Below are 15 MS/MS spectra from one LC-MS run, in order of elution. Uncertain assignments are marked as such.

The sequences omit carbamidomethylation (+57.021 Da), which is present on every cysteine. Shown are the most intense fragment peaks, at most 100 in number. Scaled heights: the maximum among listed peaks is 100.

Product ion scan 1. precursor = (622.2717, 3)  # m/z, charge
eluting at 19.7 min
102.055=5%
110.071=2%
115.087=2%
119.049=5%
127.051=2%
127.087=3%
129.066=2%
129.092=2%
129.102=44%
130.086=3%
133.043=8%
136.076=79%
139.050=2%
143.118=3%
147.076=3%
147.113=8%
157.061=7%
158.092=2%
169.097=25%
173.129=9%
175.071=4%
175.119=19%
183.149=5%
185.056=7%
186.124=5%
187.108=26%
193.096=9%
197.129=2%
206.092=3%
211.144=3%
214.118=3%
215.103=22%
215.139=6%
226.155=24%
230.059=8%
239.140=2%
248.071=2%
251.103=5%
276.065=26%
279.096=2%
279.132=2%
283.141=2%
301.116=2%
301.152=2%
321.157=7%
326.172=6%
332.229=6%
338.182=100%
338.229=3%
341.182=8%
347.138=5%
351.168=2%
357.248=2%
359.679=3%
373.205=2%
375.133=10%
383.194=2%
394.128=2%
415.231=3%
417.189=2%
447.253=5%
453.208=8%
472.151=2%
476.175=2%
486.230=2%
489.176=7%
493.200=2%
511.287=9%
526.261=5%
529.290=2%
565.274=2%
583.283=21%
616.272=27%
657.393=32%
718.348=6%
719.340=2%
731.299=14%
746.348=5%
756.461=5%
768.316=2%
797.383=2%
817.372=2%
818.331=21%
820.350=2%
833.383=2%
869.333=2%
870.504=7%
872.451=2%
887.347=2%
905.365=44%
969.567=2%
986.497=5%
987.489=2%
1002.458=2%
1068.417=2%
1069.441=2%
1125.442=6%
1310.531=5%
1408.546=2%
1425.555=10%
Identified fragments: immonium Y (136.08), SS-CO internal (147.08), SS-H2O internal (157.06), y1-NH3 (158.09), SS internal (175.07), y1 (175.12), a2 (187.11), b2 (215.10), PK internal (226.16), YS internal (251.10), DY internal (279.10), N(+0.98)GQ internal (301.12), KN(+0.98)G internal (301.15), y2-NH3 (321.16), y2 (338.18), DPK internal (341.18), y3 (453.21), PKN(+0.98)GQ internal (526.26), PKN(+0.98)GQG internal (583.28), y4 (616.27), y5 (731.30), y13-H2O++ (768.32), b8 (797.38), y6 (818.33), y7-H2O (887.35), y7 (905.37), y8 (1068.42), y9 (1125.44), y11 (1310.53), y12 (1425.56)
ID: VDPKN(+0.98)GQGYSSDYDYR (prob. 90%)
Modifications: deamidation on N5; Order not fixed by the main ion series: V1-D2, P3-K4, G6-Q7

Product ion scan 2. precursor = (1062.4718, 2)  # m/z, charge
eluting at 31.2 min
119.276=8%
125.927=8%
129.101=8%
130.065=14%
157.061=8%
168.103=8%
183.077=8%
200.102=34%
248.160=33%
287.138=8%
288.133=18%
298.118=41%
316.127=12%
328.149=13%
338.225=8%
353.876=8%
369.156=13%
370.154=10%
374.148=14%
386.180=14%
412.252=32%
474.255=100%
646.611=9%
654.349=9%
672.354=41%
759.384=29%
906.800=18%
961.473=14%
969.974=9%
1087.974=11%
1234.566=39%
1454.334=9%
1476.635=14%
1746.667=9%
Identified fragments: y1-H2O (129.10), AQ internal (200.10), y2 (248.16), a2 (288.13), b2-H2O (298.12), b2 (316.13), TPE internal (328.15), b3-H2O (369.16), QMN internal (374.15), WAQ internal (386.18), y4 (474.26), y6-H2O (654.35), y6 (672.35), y7 (759.38), y9 (961.47), y12 (1234.57)
ID: EWAQMNQGTDTTSPTPETK selected as M+2 (prob. 65%); EWAQMN(+0.98)QGTDTTSPTPETK selected as M+1 (prob. 15%); EWAQ(+0.98)MNQGTDTTSPTPETK selected as M+1 (prob. 5%)

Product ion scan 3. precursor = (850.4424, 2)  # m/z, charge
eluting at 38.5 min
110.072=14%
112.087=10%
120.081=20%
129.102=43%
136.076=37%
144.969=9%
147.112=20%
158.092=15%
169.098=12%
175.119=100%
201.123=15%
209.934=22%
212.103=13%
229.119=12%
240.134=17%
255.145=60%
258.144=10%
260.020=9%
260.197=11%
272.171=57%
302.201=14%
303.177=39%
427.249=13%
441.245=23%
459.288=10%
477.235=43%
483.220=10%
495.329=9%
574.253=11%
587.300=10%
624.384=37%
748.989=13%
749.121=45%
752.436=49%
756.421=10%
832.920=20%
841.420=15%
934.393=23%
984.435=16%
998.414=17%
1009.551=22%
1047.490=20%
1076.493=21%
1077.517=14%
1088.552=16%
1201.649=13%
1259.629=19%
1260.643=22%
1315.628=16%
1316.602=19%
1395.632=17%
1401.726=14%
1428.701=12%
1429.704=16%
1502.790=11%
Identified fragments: immonium R-NH3 (112.09), immonium Y (136.08), y1-NH3 (158.09), AP internal (169.10), y1 (175.12), APA internal (240.13), y2-NH3 (255.15), y2 (272.17), b3 (441.25), y6 (624.38), y8 (752.44), prec-H2O++ (841.42), y10 (1009.55), b9 (1076.49), y12 (1259.63), y12 isotope (1260.64), b12 (1315.63), b13 (1428.70), b13 isotope (1429.70)
ID: (+42.01)-RIESYQEGAPAAIPR (prob. 85%)
Modifications: acetylation on the N-terminus; Order not fixed by the main ion series: R1-E3, S4-Y5, Q6-E7, G8-A9, P10-A12

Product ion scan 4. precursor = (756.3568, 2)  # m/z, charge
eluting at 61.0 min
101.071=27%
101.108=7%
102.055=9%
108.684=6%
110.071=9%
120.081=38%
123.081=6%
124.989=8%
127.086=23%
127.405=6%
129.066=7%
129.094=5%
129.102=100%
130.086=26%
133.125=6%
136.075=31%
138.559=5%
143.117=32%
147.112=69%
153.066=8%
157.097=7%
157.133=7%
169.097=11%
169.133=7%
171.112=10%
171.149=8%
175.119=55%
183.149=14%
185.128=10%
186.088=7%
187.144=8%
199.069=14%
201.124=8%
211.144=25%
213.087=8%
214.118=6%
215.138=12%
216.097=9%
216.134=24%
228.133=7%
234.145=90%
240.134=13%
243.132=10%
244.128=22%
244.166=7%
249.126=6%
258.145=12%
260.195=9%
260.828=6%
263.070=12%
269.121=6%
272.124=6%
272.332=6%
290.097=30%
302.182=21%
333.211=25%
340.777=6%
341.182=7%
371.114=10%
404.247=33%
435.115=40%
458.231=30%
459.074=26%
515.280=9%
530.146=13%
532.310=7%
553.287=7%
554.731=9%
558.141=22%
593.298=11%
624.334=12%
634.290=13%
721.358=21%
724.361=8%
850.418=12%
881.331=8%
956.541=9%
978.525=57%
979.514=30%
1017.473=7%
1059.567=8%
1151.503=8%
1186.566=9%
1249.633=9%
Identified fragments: immonium Q (101.07), immonium K (101.11), y1-H2O (129.10), y1-NH3 (130.09), y1 (147.11), b2-CH4SO (199.07), y2-H2O (216.13), y2 (234.15), AVS-H2O internal (240.13), AVS internal (258.15), b2 (263.07), GDV internal (272.12), y3 (333.21), y4 (404.25), b4 (435.12), y5-NH3 (515.28), y5 (532.31), b8 (881.33), y9 (978.53), y10-H2O (1059.57), y12 (1249.63)
ID: M(+15.99)DGDVPDIVQAVSK with a sodium ion in place of a proton (+21.982 Da) (unlocalised) (prob. 90%)

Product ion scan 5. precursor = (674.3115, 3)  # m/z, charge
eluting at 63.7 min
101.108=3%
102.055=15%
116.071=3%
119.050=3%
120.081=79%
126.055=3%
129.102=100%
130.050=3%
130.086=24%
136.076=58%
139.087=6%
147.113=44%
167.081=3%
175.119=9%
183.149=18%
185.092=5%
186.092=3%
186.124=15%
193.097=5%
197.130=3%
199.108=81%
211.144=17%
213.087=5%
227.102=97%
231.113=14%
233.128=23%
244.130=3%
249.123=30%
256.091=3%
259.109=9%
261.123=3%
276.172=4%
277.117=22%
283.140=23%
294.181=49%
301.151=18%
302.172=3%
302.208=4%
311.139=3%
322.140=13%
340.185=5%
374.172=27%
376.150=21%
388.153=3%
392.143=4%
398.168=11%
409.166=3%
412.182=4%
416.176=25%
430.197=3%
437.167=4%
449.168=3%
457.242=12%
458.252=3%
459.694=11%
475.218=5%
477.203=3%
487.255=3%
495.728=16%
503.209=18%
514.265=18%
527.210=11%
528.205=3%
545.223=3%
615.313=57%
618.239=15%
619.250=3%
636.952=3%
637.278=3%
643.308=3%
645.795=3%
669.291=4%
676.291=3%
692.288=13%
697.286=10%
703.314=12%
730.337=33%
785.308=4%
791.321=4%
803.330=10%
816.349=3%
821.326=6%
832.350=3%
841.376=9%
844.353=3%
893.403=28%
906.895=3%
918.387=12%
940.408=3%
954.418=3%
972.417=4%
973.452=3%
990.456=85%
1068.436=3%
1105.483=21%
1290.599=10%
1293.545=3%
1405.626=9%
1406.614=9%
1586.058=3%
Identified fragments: immonium K (101.11), immonium E (102.06), immonium F (120.08), y1-H2O (129.10), y1-NH3 (130.09), immonium Y (136.08), y1 (147.11), a2 (183.15), DP-CO internal (185.09), GK internal (186.12), PE-CO internal (199.11), b2 (211.14), DP internal (213.09), PE internal (227.10), PY-CO internal (233.13), KD internal (244.13), y4-NH3++ (249.12), EF-H2O internal (259.11), PY internal (261.12), y2-H2O (276.17), EF internal (277.12), y2 (294.18), N(+0.98)GK internal (301.15), YF internal (311.14), TGY internal (322.14), b3 (340.19), PEF internal (374.17), DPY internal (376.15), FEN(+0.98) internal (392.14), N(+0.98)GKD internal (416.18), YDTG internal (437.17), FEN(+0.98)G internal (449.17), y3 (457.24), b4 (487.26), y8++ (495.73), y4 (514.27), y5 (615.31), PEFEN(+0.98) internal (618.24), PYDTGY internal (697.29), y12++ (703.31), y6 (730.34), y14++ (841.38), y7 (893.40), y16++ (954.42), y8 (990.46), y9 (1105.48), y11 (1290.60), y12 (1405.63), b12 (1406.61)
ID: IPEFEN(+0.98)GKDPYDTGYFK (prob. 99%)
Modifications: deamidation on N6; Order not fixed by the main ion series: G7-K8

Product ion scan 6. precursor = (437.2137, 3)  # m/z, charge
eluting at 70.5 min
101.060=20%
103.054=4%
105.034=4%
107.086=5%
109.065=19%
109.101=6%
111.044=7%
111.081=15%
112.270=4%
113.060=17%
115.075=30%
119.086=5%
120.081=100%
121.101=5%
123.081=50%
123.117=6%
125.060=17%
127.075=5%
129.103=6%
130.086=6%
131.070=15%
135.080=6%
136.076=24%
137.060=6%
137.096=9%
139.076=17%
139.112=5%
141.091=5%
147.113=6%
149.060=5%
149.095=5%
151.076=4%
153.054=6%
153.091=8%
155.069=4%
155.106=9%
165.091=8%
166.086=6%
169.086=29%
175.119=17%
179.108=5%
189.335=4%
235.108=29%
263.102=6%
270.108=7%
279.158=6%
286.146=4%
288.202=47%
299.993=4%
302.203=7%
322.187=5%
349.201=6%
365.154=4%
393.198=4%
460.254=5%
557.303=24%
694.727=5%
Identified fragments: immonium F (120.08), y1 (175.12), a2 (235.11), b2 (263.10), PGD internal (270.11), y5++ (279.16), y2 (288.20), y4 (460.25), y5 (557.30)
ID: DFVGGEFPGDLR selected as M+1 (prob. 75%)

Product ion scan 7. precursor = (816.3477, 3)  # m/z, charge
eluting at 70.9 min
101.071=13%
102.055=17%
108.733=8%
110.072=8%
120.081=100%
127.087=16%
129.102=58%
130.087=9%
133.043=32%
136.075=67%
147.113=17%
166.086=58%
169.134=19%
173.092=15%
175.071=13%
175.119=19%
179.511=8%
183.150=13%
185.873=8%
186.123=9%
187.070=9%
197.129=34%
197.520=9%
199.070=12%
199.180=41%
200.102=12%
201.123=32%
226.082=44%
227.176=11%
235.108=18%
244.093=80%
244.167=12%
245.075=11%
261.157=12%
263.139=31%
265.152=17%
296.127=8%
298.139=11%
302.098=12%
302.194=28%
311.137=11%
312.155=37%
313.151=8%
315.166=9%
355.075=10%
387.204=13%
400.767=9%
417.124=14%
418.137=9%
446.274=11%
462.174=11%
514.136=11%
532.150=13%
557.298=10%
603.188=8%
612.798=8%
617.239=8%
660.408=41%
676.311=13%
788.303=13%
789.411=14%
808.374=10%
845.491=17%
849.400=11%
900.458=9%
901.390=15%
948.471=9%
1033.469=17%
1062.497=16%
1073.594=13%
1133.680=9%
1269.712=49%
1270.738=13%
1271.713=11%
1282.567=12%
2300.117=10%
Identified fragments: immonium Q (101.07), immonium E (102.06), immonium F (120.08), immonium Y (136.08), y1 (166.09), b2 (186.12), y2 (265.15), b3-NH3 (298.14), DAD internal (302.10), b3 (315.17), DADD internal (417.12), b7 (788.30), b8 (901.39)
ID: GKENDEDITAQYDADDDADVVF selected as M+2 (prob. 90%)
Modifications: none; Order not fixed by the main ion series: G1-K2, N4-D7, T9-V20

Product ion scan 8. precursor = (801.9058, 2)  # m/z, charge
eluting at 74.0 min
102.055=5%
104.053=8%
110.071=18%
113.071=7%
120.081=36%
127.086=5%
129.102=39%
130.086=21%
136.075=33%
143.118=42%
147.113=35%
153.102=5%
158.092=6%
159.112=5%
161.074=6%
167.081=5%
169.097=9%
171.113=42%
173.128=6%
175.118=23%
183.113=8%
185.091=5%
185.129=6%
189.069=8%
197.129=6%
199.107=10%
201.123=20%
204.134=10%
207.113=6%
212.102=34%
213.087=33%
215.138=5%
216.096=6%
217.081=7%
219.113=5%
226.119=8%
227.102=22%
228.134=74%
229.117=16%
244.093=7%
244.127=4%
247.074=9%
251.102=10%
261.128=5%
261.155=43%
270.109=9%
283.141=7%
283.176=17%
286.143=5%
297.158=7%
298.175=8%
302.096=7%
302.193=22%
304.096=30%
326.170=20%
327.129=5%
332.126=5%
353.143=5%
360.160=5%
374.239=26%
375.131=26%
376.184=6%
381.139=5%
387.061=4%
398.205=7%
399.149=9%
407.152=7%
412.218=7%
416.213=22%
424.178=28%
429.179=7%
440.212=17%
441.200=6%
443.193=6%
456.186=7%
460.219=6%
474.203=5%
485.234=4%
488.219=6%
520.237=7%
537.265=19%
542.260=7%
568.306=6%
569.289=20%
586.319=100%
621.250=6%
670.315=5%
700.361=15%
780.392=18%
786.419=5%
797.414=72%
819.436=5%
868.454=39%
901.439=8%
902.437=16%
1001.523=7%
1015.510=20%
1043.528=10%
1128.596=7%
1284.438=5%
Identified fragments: immonium M (104.05), immonium F (120.08), y1-H2O (129.10), y1-NH3 (130.09), a2 (143.12), y1 (147.11), b2-H2O (153.10), GM-CO internal (161.07), AP internal (169.10), b2 (171.11), PD-CO internal (185.09), GM internal (189.07), DL-CO internal (201.12), PN internal (212.10), PD internal (213.09), FA internal (219.11), b3 (228.13), DL internal (229.12), y2-NH3 (244.13), MD internal (247.07), y2 (261.16), APN internal (283.14), GMD internal (304.10), PDI internal (326.17), NPD internal (327.13), MDL internal (360.16), y3 (374.24), AGMD internal (375.13), DLF internal (376.18), NPDI internal (440.21), b5-H2O (456.19), b5 (474.20), PNPDI internal (537.27), y5-H2O (568.31), y5-NH3 (569.29), y5 (586.32), y6 (700.36), y7-NH3 (780.39), y7 (797.41), y8 (868.45), b9 (902.44), y9 (1015.51), y10 (1128.60)
ID: VAGMDLFAPNPDINK selected as M+1 (prob. 99%)
Modifications: none; Order not fixed by the main ion series: V1-A2, M4-D5, P11-D12

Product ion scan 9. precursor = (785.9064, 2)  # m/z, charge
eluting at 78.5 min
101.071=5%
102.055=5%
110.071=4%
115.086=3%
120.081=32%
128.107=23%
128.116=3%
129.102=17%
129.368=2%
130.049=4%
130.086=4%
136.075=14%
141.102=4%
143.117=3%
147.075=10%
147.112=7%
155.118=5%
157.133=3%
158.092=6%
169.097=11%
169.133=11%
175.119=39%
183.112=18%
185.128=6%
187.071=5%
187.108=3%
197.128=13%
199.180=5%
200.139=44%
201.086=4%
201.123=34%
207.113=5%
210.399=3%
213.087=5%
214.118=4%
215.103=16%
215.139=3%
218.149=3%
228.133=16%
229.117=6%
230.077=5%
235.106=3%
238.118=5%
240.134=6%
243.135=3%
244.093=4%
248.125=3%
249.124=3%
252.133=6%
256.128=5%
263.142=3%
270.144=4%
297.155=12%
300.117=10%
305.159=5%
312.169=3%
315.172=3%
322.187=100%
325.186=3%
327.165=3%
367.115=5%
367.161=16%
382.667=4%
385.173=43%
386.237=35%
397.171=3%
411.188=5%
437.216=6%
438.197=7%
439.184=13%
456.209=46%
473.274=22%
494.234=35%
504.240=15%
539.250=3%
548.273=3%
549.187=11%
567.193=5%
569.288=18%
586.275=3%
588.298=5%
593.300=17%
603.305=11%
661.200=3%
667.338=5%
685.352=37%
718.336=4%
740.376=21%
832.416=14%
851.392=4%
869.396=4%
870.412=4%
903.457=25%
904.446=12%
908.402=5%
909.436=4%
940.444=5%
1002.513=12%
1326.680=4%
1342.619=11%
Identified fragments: immonium F (120.08), a1 (128.11), y1-H2O (129.10), y1-NH3 (130.09), y1 (147.11), y2-H2O (200.14), y2-NH3 (201.12), y2 (218.15), SPA-H2O internal (238.12), PAA internal (240.13), b2-H2O (252.13), SPA internal (256.13), b2 (270.14), PDS internal (300.12), SPAA internal (327.17), b3-H2O (367.16), b3 (385.17), y4 (386.24), PDSP internal (397.17), b4-H2O (438.20), b4-NH3 (439.18), b4 (456.21), y5 (473.27), b5 (569.29), y6 (588.30), y7-H2O (667.34), y7 (685.35), y8 (832.42), y9 (903.46), y10 (1002.51)
ID: (+42.01)-LNDALVAFPDSPAAK (prob. 90%)
Modifications: acetylation on the N-terminus; Order not fixed by the main ion series: L1-N2, P12-A13

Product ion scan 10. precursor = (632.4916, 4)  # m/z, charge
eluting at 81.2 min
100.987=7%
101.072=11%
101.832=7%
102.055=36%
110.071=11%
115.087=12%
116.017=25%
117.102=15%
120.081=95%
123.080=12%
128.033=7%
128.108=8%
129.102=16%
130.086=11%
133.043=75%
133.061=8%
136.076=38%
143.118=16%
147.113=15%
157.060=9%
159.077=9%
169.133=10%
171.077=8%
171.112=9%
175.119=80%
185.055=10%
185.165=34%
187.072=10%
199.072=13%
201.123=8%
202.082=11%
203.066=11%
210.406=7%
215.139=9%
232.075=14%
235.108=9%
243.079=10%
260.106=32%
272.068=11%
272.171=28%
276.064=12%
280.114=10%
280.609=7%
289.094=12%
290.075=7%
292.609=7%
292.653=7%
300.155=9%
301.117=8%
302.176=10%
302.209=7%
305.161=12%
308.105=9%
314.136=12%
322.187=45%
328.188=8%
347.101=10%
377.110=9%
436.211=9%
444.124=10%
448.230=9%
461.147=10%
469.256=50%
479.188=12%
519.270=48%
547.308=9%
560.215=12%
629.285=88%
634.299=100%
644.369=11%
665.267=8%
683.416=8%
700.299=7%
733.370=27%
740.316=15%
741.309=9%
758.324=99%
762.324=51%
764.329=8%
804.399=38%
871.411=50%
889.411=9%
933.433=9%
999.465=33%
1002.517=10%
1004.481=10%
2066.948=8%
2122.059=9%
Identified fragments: immonium Q (101.07), immonium E (102.06), immonium F (120.08), immonium C(cam) (133.04), y1 (175.12), b2 (260.11), y2-NH3 (305.16), y2 (322.19), CEG internal (347.10), y6++ (436.21), CQGD internal (461.15), y3 (469.26), b5 (560.22), y4 (629.29), y5-H2O (740.32), y5-NH3 (741.31), y5 (758.32), y6 (871.41), y8 (999.47)
ID: VCQGDCDSNSDCEGALECFFR selected as M+1 (prob. 90%)
Modifications: only the fixed ones; Order not fixed by the main ion series: V1-C2, Q3-D5, C6-E13, G14-A15

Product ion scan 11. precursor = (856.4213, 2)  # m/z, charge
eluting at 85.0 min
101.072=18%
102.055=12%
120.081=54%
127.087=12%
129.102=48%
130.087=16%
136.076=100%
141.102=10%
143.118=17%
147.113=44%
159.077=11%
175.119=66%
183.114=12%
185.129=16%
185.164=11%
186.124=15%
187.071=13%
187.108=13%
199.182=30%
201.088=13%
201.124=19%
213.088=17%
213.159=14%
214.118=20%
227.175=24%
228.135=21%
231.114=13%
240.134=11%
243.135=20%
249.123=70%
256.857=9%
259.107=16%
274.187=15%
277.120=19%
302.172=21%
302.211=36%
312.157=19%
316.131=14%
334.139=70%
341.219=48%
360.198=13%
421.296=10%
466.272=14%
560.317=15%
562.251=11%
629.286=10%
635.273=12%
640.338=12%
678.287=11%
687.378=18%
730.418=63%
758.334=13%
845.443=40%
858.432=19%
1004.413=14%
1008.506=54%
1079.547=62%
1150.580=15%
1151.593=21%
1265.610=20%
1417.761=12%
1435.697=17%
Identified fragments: immonium Q (101.07), immonium Y (136.08), DA-CO internal (159.08), y1 (175.12), SL-H2O internal (183.11), DA internal (187.07), VS internal (187.11), SL internal (201.12), a2 (249.12), b2-H2O (259.11), b2 (277.12), b3-H2O (316.13), b3 (334.14), y3 (360.20), y5 (560.32), b5 (562.25), y7 (730.42), y8 (845.44), y9 (1008.51), y10 (1079.55), y11 (1150.58), y11 isotope (1151.59), y12 (1265.61), y14 (1435.70)
ID: (+42.01)-AYGLDAAYDAVSLGQR (prob. 65%)

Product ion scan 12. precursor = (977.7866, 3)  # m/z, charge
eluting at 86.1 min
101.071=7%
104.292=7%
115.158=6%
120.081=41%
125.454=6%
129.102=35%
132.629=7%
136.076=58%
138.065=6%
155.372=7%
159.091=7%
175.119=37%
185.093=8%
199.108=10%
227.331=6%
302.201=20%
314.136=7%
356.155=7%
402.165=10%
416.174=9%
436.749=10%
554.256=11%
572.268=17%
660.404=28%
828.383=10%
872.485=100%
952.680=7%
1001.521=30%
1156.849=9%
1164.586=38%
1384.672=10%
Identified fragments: immonium Q (101.07), immonium Y (136.08), y1 (175.12), PT internal (199.11), PTD internal (314.14), b5 (402.17), y8++ (436.75), b7-H2O (554.26), b7 (572.27), y6 (660.40), y8 (872.49), y9 (1001.52), y10 (1164.59), y12 (1384.67)
ID: DGTGAVAIVCCPTDQGYYEPDTSALLR selected as M+2 (prob. 90%)
Modifications: only the fixed ones; Order not fixed by the main ion series: D1-A5, V6-A7, I8-Q15, G16-Y17, P20-D21, T22-L26

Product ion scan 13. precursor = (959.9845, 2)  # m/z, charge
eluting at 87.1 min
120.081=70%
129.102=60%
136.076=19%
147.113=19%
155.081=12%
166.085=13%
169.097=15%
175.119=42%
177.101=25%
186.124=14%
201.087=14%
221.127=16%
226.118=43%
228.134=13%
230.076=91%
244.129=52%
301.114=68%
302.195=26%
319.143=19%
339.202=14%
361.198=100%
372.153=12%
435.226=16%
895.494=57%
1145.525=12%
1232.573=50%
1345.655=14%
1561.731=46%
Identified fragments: y1 (175.12), b2-H2O (226.12), b2 (244.13), b3-H2O (339.20), y2 (361.20), y11 (1232.57), y12 (1345.66), y14 (1561.73)
ID: DKITDISAEEVLAGDWR selected as M+1 (prob. 90%)
Modifications: none; Order not fixed by the main ion series: D1-K2, T4-D5, S7-D15

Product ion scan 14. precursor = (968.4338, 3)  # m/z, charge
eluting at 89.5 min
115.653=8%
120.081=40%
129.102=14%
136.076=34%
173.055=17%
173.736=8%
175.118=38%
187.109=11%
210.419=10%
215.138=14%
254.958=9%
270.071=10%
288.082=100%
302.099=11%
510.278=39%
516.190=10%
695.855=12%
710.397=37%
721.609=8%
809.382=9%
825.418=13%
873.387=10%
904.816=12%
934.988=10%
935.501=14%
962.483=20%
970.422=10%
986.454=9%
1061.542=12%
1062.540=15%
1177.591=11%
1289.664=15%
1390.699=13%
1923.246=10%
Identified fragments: immonium F (120.08), b2 (173.06), y1 (175.12), TL internal (215.14), b3-H2O (270.07), b3 (288.08), EDG internal (302.10), y4 (510.28), b5 (516.19), y12++ (695.86), y6 (710.40), y7 (825.42), y8 (962.48), y17++ (986.45), y9 (1061.54), y9 isotope (1062.54), y11 (1289.66), y12 (1390.70)
ID: DGDVEDGEIGDDFFTLDVHDSLPTHR selected as M+2 (prob. 90%)
Modifications: none; Order not fixed by the main ion series: D1-G2, V4-E5, D6-I9, G10-F14, L16-D17, S21-L22, P23-H25

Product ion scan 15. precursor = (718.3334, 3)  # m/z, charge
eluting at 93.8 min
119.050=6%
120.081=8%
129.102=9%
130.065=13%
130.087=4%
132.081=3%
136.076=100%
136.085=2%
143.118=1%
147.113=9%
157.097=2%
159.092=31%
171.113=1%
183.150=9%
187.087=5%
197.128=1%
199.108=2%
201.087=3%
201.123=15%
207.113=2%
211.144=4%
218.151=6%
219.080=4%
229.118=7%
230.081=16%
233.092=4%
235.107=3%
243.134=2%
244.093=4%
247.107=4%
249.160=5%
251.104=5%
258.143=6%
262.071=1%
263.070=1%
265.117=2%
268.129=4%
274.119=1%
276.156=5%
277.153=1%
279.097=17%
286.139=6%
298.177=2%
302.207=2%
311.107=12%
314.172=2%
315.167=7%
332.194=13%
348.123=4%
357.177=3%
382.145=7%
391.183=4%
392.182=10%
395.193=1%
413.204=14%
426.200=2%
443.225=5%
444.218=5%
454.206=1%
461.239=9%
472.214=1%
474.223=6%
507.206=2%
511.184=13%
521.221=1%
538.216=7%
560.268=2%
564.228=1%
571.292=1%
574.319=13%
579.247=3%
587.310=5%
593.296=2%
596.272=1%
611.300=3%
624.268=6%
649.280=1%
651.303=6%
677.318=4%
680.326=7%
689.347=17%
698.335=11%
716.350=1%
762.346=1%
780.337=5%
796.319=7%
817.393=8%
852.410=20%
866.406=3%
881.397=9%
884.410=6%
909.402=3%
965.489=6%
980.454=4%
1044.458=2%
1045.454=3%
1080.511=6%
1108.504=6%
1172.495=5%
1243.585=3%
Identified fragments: y1-H2O (129.10), y1-NH3 (130.09), immonium Y (136.08), GI-CO internal (143.12), y1 (147.11), GI internal (171.11), AE internal (201.09), y2-NH3 (201.12), y2 (218.15), M(+15.99)A internal (219.08), IN(+0.98) internal (229.12), EI internal (243.13), EN internal (244.09), b2-CH4SO (247.11), IY-CO internal (249.16), YD-CO internal (251.10), IY internal (277.15), YD internal (279.10), IN(+0.98)G internal (286.14), b2 (311.11), AEI internal (314.17), y3-NH3 (315.17), y3 (332.19), M(+15.99)AE internal (348.12), LEN internal (357.18), b3 (382.15), IYD internal (392.18), y4-H2O (443.23), y4 (461.24), DLYD internal (507.21), b4 (511.18), YDLE internal (521.22), b5-CH4SO (560.27), y5 (574.32), a5 (596.27), b5 (624.27), y6 (689.35), y12-H2O++ (698.34), b7 (796.32), y7 (852.41), b8 (909.40), y8 (965.49), y9 (1080.51), y10 (1243.59)
ID: YM(+15.99)AEIN(+0.98)GIYDLYDLENAK selected as M+1 (prob. 90%)
Modifications: oxidation on M2 and deamidation on N6; Order not fixed by the main ion series: Y1-M2, N6-G7

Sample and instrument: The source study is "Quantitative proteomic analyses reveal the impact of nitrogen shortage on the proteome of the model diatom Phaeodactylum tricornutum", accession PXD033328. Sample from Phaeodactylum tricornutum. Recorded for this sample: strain: Pt1 CCMP2561; material: cells; time: 7 days. Enzyme: trypsin. Acquisition details: instrument Q Exactive HF, fragmentation HCD.